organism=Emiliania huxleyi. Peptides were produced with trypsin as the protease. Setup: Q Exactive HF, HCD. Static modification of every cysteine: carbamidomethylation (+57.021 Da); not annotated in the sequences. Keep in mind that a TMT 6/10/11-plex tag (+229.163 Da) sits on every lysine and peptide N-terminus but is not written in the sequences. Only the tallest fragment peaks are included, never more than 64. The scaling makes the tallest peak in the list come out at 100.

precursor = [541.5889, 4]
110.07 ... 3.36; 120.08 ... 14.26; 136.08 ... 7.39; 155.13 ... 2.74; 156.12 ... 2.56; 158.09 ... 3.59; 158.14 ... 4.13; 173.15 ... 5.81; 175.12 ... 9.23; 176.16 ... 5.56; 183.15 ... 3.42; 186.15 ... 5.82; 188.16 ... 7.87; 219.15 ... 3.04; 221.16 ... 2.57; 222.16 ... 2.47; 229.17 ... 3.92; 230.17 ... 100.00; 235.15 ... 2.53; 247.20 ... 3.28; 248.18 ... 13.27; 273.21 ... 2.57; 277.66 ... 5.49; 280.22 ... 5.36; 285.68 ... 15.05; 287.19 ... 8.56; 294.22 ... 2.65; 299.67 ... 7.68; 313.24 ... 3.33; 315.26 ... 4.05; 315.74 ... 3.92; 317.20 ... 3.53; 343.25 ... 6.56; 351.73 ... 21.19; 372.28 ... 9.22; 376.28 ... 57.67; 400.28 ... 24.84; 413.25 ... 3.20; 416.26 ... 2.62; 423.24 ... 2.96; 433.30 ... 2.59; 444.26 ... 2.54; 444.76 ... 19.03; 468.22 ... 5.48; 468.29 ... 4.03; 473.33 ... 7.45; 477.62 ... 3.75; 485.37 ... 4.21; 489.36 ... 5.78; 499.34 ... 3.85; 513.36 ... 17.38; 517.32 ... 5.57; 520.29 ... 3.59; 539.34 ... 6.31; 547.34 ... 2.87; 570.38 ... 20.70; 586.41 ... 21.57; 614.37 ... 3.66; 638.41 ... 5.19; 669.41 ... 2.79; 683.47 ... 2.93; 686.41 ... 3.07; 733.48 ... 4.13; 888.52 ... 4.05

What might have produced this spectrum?
KDADANKFPLK
Confidence: confident, 99%

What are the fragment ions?
ion	m/z
y1	376.28
y2	489.36
y3	586.41
y4	733.48
y7^2+	638.41
b1^2+	294.22
b2^2+	351.73
b4	888.52
b4^2+	444.76
b7^3+	477.62
imm(F)	120.08
cleaved tag	230.17

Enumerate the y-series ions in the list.
y1, y2, y3, y4 and y7.

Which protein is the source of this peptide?
Uncharacterized protein (EMIHUDRAFT_106019, R1BFX6), residues 122 to 132.